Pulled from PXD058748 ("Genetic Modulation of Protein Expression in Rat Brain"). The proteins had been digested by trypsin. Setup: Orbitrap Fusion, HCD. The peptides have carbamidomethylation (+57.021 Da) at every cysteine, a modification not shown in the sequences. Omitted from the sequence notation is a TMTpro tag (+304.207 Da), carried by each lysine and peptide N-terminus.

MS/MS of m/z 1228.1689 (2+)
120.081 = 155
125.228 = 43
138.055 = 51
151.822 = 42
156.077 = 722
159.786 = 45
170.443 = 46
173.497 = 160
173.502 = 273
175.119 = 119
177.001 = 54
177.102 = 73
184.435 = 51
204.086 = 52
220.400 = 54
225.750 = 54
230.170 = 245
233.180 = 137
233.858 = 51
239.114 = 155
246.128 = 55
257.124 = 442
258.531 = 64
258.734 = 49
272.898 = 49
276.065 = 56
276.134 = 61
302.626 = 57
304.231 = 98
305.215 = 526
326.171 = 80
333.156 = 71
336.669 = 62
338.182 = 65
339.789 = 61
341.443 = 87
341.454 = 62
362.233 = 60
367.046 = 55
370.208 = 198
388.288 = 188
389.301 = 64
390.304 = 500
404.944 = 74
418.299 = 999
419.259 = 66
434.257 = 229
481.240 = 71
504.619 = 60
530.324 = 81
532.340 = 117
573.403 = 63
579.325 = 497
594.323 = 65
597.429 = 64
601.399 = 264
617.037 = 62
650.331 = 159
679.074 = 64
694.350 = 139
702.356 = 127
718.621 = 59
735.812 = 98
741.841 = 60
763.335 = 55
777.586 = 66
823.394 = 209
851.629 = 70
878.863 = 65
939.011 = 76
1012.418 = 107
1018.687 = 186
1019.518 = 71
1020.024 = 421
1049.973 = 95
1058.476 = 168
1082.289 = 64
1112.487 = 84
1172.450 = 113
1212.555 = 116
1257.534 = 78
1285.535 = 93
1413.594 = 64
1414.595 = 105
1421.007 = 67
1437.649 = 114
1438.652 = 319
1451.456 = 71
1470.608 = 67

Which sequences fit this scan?
LPAKPEVSSDEDIQYR - near certain, 99%

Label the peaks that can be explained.
175.119 → y1
338.182 → y2
579.325 → y4
694.350 → y5
823.394 → y6
1112.487 → y9
1437.649 → y12
1019.518 → y15++
418.299 → b1
1018.687 → b4
939.011 → b12++
390.304 → a1
326.171 → int(PEV)
601.399 → int(PAK)
305.215 → cleaved tag

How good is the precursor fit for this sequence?
The calculated m/z is 1228.1699, so the error is -0.8 ppm.

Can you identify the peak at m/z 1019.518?
m/z 1019.518: y15++, the last 15 residues (PAKPEVSSDEDIQYR), charge 2+.

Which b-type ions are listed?
b1, b4 and b12.